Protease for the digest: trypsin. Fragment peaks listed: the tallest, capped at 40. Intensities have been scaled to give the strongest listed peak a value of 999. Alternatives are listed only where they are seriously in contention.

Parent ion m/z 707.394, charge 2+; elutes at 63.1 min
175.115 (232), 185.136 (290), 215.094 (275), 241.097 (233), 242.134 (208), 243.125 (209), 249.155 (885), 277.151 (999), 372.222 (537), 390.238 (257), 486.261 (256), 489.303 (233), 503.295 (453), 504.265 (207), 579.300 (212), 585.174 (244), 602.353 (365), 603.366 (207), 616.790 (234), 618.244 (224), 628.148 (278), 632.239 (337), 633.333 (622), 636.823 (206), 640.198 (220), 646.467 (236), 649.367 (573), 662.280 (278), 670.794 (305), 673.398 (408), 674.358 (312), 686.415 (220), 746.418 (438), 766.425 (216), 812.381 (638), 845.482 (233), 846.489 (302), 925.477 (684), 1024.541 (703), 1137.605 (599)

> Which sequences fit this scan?
YLIVLYYNPQK 99%

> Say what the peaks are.
372.222,y3
486.261,y4
812.381,y6
925.477,y7
1024.541,y8
1137.605,y9
277.151,b2
390.238,b3
489.303,b4
504.265,y8-NH3++
249.155,a2

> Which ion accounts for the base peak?
The ion at m/z 277.151 is b2, corresponding to the first 2 residues (YL), charge 1+.

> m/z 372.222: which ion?
m/z 372.222 is labelled y3, which refers to the last 3 residues (PQK), charge 1+.

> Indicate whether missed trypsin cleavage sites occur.
Zero missed sites.

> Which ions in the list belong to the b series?
b2, b3 and b4.